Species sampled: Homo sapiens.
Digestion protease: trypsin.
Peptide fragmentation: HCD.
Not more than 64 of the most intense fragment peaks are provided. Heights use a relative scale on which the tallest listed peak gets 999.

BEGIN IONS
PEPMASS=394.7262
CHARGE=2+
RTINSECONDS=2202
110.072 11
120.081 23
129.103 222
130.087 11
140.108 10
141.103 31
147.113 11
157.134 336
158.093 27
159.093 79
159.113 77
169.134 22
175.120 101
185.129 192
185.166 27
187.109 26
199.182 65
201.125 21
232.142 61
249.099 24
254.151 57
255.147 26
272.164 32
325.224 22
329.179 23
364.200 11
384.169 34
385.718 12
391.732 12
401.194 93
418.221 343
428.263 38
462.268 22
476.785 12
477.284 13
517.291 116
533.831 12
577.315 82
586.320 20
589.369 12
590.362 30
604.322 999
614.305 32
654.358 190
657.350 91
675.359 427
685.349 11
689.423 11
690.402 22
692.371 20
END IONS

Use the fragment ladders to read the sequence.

For the precursor at m/z 394.7262 in charge state 2+, the neutral mass is 787.438 Da.

y series, read from the C-terminus, starting from water plus a proton (19.018):
y1 175.120: +156.102 = R
y2 232.142: +57.022 = G
y3 418.221: +186.079 = W
y4 517.291: +99.070 = V
y5 604.322: +87.031 = S
y6 675.359: +71.037 = A
From the final y ion to the whole peptide (MH+): 113.09 = L/I

From the N-terminus, the b series, with one proton (1.007) as its origin:
b2 185.129: +184.122 = a gap, perhaps A + L/I
b3 272.164: +87.035 = S

Peptide matched to the spectrum: LASVWGR, computed mass 787.434 Da. The mass differences alone cannot distinguish L from I.

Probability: 0.99
Annotation: 157.134 [a(2)]; 158.093 [y(1)-NH3]; 159.093 [imm W]; 159.113 [int(SV-CO)]; 175.120 [y(1)]; 185.129 [b(2)]; 187.109 [int(SV)]; 232.142 [y(2)]; 254.151 [b(3)-H2O]; 272.164 [b(3)]; 329.179 [y(6)-H2O²⁺]; 385.718 [precursor-H2O²⁺]; 401.194 [y(3)-NH3]; 418.221 [y(3)]; 517.291 [y(4)]; 604.322 [y(5)]; 657.350 [y(6)-H2O]; 675.359 [y(6)]